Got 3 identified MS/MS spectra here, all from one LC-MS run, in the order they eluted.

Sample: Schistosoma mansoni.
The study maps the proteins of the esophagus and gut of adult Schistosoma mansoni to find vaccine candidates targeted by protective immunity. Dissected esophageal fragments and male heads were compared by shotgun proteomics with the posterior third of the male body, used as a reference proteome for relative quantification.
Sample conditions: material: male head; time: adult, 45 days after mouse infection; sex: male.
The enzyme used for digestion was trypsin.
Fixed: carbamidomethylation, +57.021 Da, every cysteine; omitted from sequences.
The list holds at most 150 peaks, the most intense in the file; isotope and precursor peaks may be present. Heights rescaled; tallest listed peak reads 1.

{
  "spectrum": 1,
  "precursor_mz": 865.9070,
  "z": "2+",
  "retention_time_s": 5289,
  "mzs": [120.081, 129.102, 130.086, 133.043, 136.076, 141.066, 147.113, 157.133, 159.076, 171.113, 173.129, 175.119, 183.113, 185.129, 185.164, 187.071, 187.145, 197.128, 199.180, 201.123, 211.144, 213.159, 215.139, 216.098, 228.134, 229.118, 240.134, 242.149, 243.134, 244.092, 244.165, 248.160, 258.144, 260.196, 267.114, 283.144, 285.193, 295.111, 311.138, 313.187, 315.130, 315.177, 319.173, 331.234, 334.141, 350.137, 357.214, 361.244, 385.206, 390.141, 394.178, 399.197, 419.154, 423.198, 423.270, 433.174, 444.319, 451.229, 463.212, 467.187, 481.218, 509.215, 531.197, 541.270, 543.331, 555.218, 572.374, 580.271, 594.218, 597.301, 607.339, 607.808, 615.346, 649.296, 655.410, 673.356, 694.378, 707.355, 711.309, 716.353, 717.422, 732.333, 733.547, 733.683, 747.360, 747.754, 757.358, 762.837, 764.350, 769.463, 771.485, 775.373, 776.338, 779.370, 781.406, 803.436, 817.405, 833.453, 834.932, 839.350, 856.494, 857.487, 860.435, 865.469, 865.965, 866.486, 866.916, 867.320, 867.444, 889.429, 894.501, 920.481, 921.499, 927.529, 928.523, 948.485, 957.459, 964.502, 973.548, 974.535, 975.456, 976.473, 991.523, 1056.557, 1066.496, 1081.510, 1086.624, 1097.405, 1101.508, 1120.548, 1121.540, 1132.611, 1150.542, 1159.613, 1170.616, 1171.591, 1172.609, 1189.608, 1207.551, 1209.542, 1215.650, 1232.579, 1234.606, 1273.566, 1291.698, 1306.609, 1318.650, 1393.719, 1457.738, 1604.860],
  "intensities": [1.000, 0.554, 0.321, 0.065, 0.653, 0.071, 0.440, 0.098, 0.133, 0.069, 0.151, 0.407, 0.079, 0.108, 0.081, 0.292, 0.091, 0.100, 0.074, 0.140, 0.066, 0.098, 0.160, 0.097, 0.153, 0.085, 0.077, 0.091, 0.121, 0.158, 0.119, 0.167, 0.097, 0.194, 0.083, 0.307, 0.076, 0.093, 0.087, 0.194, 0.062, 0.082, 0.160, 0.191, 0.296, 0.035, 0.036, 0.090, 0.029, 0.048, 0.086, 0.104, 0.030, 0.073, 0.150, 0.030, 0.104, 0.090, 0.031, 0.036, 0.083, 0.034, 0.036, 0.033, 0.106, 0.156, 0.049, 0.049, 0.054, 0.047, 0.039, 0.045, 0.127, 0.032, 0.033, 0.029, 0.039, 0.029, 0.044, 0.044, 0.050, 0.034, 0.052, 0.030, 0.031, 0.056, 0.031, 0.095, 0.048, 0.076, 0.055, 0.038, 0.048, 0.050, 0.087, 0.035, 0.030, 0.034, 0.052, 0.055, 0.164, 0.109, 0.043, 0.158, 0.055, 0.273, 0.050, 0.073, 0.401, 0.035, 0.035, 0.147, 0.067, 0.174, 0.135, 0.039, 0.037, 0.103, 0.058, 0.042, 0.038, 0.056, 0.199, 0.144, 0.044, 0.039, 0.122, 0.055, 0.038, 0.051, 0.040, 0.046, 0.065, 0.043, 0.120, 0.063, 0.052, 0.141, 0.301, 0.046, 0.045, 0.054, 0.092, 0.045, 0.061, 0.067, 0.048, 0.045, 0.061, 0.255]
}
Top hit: GEFYNEASNM(+15.99)QLAIK (very high, 99%)
Bonds covered: 11 of 14
Peak annotations:
  120.081 Imm-F
  129.102 y1-H2O
  130.086 y1-NH3
  136.076 Imm-Y
  147.113 y1
  159.076 a2
  187.071 b2
  260.196 y2
  313.187 internal QLA
  315.130 internal NEA
  331.234 y3
  334.141 b3
  390.141 internal NM(+15.99)Q
  444.319 y4
  572.374 y5
  594.218 b5-NH3
  655.410 y6-CH4SO
  764.350 y13-NH3++
  833.453 y7
  856.494 y8-CH4SO
  920.481 y8
  927.529 y9-CH4SO
  991.523 y9
  1170.616 y11-CH4SO
  1234.606 y11

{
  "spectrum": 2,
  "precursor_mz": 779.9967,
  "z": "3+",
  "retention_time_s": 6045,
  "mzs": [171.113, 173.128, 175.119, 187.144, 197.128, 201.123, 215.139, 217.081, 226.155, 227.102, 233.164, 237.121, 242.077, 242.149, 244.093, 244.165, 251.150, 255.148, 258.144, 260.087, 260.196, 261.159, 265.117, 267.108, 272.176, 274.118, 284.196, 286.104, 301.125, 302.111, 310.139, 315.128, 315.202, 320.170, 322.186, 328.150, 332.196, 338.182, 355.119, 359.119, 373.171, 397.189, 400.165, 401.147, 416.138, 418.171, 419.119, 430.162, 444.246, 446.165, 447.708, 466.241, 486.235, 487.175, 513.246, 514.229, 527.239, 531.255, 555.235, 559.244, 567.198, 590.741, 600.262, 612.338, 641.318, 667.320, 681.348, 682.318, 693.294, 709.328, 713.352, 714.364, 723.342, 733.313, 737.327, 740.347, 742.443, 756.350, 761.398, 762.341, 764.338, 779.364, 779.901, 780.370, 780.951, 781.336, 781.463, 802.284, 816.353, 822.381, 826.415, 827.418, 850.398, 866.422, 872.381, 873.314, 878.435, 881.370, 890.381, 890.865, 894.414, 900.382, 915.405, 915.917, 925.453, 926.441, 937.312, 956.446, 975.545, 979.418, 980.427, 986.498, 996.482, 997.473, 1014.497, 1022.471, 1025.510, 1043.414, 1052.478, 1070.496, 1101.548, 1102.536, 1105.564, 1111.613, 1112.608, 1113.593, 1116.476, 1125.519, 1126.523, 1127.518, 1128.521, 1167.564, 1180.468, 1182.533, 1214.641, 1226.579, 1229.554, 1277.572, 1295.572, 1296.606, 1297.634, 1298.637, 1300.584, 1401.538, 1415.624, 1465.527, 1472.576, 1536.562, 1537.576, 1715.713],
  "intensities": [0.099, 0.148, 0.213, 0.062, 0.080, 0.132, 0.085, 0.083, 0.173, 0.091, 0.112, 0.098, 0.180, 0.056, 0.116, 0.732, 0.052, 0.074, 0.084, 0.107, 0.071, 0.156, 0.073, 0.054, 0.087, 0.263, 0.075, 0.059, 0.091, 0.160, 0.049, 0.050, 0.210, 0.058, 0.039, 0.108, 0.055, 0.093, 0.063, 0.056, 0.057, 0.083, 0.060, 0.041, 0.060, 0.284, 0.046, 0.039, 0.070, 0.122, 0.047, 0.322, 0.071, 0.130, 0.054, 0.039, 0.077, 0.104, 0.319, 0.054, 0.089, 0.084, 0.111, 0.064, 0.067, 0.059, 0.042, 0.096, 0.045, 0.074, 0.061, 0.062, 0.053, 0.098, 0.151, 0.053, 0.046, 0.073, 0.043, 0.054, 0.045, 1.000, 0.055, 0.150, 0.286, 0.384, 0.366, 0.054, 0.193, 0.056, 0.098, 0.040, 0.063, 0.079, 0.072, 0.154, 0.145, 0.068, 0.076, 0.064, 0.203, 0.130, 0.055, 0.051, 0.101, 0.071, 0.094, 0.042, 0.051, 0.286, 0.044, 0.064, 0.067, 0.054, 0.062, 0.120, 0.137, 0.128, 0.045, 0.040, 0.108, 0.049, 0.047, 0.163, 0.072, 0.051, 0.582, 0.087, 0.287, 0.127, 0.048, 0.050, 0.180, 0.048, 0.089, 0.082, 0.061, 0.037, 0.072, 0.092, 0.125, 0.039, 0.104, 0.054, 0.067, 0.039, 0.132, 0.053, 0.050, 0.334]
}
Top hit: GSDWLGDQDAIHYM(+15.99)CEEAPK (high, 90%)
Bonds covered: 9 of 19
Peak annotations:
  226.155 y2-H2O
  242.077 b3-H2O
  244.165 y2
  260.087 b3
  315.202 y3
  418.171 a4
  444.246 y4
  446.165 b4
  531.255 a5
  559.244 b5
  590.741 y9++
  733.313 y6
  816.353 y7-CH4SO
  881.370 y15-H2O++
  979.418 y8-CH4SO
  980.427 y8-CH4SO iso1
  1043.414 y8
  1116.476 y9-CH4SO
  1180.468 y9
  1229.554 y10-CH4SO
  1295.572 b12
  1415.624 y12-CH4SO

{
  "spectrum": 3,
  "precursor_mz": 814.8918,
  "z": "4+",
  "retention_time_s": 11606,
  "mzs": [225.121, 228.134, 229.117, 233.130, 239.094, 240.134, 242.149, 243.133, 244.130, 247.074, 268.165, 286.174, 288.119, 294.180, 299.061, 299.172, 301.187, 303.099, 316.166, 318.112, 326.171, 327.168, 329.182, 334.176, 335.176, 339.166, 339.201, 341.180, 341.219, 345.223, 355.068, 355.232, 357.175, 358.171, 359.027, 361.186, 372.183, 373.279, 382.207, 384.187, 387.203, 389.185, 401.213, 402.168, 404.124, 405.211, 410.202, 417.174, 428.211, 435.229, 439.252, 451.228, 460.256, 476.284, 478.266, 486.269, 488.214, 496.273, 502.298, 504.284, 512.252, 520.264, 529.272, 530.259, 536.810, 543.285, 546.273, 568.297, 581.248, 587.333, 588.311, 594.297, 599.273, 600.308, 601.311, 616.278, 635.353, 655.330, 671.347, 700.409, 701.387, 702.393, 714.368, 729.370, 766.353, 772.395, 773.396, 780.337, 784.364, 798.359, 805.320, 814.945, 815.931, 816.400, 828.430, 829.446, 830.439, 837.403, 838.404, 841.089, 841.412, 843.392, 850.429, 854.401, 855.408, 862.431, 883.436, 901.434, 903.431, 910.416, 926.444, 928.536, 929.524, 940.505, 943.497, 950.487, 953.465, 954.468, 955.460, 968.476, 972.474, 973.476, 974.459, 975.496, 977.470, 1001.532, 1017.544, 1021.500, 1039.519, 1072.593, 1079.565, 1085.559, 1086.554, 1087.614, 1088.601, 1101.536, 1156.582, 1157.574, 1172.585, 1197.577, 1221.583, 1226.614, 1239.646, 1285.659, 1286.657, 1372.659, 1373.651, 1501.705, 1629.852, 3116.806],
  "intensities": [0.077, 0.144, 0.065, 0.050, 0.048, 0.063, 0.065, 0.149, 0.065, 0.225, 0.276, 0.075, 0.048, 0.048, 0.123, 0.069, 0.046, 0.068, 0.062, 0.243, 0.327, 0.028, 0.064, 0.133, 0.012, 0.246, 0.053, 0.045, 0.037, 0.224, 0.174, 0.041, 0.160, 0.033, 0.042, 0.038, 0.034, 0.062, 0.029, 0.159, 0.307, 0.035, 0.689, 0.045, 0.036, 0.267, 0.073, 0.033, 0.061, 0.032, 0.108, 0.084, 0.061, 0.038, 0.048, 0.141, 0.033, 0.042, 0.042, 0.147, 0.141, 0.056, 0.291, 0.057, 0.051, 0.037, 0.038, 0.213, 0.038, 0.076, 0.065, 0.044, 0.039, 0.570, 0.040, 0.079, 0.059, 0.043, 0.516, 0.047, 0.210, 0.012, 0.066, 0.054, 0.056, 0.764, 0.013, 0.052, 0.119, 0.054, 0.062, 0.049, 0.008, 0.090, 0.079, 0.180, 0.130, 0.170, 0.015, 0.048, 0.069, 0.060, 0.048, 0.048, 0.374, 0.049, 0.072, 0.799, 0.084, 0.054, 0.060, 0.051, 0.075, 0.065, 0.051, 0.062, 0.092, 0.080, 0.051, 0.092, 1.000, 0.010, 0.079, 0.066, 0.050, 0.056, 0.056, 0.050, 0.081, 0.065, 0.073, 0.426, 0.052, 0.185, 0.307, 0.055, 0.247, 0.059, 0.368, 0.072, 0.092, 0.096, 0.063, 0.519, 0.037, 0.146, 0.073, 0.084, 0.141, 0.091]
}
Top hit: DMAVATGGIVFGDEADMYKLEDVQLQDLGR (high, 90%)
Bonds covered: 12 of 29
Peak annotations:
  247.074 b2
  318.112 b3
  345.223 y3
  389.185 a4
  417.174 b4
  460.256 y4
  488.214 b5
  588.311 y5
  701.387 y6
  702.393 y6 iso1
  829.446 y7
  903.431 y15-NH3++
  928.536 y8
  1101.536 b12-H2O
  1172.585 y10
  1285.659 y11
  1286.657 y11 iso1
Looks chimeric with: VSVFAPVELESEALAETAAQPER/3 at m/z 815.08, with b3 286.174, y3 401.213, b5 504.284, y4 529.272, y5 600.308, y6 671.347, y7 772.395, y8 901.434, y9 972.474, y10 1085.559, y13 1372.659, y14 1501.705